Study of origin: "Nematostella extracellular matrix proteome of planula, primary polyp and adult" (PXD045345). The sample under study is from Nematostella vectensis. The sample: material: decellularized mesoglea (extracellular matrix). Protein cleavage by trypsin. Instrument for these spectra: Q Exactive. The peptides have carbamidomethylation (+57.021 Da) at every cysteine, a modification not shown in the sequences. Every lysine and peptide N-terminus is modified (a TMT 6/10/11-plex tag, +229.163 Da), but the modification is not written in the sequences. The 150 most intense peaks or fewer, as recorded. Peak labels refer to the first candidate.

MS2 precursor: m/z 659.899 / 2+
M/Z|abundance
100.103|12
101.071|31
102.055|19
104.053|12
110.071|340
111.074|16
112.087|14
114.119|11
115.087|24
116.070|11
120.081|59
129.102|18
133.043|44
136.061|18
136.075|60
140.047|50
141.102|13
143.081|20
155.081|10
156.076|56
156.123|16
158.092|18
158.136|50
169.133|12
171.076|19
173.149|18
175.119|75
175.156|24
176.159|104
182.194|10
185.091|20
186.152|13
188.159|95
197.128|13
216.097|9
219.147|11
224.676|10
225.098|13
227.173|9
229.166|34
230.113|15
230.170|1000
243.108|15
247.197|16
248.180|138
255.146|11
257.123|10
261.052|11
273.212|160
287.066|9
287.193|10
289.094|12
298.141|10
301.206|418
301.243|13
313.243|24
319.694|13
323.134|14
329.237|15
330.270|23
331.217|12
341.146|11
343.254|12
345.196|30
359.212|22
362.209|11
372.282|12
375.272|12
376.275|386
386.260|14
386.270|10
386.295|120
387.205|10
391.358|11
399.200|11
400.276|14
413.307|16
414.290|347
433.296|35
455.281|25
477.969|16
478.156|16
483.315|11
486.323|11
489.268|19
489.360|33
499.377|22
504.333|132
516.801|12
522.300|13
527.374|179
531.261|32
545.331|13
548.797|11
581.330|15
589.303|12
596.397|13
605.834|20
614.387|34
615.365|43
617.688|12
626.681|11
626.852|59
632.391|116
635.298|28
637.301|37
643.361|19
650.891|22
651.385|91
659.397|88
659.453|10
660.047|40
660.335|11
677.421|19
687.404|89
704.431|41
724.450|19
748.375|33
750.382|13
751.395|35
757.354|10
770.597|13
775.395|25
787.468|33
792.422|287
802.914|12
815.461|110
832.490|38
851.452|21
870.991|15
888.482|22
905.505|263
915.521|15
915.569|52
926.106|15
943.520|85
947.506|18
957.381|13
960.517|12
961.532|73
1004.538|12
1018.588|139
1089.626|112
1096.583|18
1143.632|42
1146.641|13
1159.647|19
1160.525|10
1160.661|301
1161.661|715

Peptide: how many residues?
Residues: 7.

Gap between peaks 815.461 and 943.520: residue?
Gap 128.059: glutamine (Q), residue mass 128.059.

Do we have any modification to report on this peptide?
No modification to report.

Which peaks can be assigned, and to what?
| m/z | ion |
|---|---|
| 101.071 | imm(Q) |
| 133.043 | imm(C(cam)) |
| 230.170 | cleaved tag |
| 273.212 | a1 |
| 301.206 | b1 |
| 376.275 | y1 |
| 386.295 | a2 |
| 387.205 | internal-ILC |
| 414.290 | b2 |
| 486.323 | y2-H2O |
| 499.377 | a3 |
| 504.333 | y2 |
| 527.374 | b3 |
| 615.365 | y3-NH3 |
| 632.391 | y3 |
| 650.891 | precursor-H2O++ |
| 651.385 | precursor-NH3++ |
| 687.404 | b4 |
| 775.395 | y4-NH3 |
| 787.468 | a5 |
| 792.422 | y4 |
| 815.461 | b5 |
| 888.482 | y5-NH3 |
| 905.505 | y5 |
| 915.521 | a6 |
| 943.520 | b6 |
| 1018.588 | y6 |

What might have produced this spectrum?
AILCQQK
P(correct): 99%

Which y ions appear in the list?
y1, y2, y3, y4, y5 and y6.

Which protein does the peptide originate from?
VWFA domain-containing protein (NEMVEDRAFT_v1g210354, A7SD04), residues 285 to 291.